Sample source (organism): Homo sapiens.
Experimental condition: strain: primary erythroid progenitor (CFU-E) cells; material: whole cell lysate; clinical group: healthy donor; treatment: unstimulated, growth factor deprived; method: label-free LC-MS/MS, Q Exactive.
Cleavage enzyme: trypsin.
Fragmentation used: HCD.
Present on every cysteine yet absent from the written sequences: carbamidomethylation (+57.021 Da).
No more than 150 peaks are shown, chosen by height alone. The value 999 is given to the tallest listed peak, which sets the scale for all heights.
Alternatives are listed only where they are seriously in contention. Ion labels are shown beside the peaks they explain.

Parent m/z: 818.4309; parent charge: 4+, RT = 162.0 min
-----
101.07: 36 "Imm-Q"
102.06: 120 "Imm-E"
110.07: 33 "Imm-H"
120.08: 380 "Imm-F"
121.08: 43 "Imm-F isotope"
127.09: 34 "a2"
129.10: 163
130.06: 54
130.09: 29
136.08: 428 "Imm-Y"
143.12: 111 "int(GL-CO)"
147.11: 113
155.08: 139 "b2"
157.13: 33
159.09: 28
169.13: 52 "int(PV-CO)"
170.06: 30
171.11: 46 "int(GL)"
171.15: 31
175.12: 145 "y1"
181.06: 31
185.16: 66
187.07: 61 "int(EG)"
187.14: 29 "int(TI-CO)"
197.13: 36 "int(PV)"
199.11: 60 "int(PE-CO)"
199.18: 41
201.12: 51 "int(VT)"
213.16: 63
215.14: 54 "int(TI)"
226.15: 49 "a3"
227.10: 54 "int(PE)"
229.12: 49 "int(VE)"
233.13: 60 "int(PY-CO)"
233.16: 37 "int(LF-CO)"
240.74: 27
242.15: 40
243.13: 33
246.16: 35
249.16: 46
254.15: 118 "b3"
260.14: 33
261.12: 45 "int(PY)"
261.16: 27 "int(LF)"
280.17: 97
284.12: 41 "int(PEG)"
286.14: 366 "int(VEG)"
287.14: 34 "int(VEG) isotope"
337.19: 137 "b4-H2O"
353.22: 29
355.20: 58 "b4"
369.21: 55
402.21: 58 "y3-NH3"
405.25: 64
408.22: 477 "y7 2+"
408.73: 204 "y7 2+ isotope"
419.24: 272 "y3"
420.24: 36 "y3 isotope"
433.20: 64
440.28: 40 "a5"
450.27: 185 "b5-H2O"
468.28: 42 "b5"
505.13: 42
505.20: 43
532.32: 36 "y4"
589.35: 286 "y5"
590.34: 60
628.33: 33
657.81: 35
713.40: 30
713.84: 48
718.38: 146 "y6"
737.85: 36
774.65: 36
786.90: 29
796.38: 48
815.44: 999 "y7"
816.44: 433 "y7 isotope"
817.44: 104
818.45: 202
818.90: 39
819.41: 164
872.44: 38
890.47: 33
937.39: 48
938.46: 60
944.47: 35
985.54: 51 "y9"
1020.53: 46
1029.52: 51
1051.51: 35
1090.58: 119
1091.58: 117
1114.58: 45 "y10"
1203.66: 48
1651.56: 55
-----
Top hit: GPVTIPYPLFQSHVEDLYVEGLPEGIPFR picked at isotope +1 (0.90)
Modifications: none; Elemental formula: C155H229N35O43; Share of listed intensity explained: 69%; Bonds covered: 12 of 28